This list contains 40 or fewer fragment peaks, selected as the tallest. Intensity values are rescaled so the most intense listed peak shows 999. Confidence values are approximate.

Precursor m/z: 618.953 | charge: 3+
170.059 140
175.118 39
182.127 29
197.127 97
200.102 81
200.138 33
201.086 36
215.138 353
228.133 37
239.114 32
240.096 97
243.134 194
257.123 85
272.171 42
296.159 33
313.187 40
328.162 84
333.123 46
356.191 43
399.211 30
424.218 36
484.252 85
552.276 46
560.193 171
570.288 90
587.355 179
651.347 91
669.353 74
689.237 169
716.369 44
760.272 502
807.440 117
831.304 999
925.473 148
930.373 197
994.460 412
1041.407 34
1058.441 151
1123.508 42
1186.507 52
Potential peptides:
- ELAQQVQQVAAEYC[Cysteinyl]R [0.85]
- none of these [0.15]
Modified residues: cysteinylation on C14; Molecular formula: C76H123N23O27S2; Intensity explained: 75%; Bonds covered: 10 of 14; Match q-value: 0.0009; Source protein: Probable ATP-dependent RNA helicase DDX5 (DDX5, P17844); Taxon: Homo sapiens
Fragment matches: 175.118 [y1], 560.193 [y3], 689.237 [y4], 760.272 [y5], 831.304 [y6], 930.373 [y7], 1058.441 [y8], 1186.507 [y9], 243.134 [b2], 570.288 [b5], 669.353 [b6], 925.473 [b8], 1041.407 [y8-NH3], 296.159 [b3-H2O], 424.218 [b4-H2O], 552.276 [b5-H2O], 651.347 [b6-H2O], 215.138 [a2], 200.102 [internal-AQ], 200.138 [internal-QV-CO], 201.086 [internal-AE], 228.133 [internal-QV], 257.123 [internal-QQ], 313.187 [internal-LAQ], 328.162 [internal-AQQ], 356.191 [internal-QQV], 484.252 [internal-QQVQ]

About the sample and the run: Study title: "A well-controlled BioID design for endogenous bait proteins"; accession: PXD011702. Taxon: Homo sapiens. The sample: strain: HCT116; material: cells; treatment: doxorubicin and biotin; dose: doxorubicin 1 µM; biotin 50 µM; time: 24 h; medium: McCoy's 5A with dialyzed FBS; extract: streptavidin enrichment of biotinylated proteins. The protease here was trypsin. MS instrument: Q Exactive. These are deconvoluted peaks, so an ion of higher charge, the precursor included, can appear at its 1+ m/z.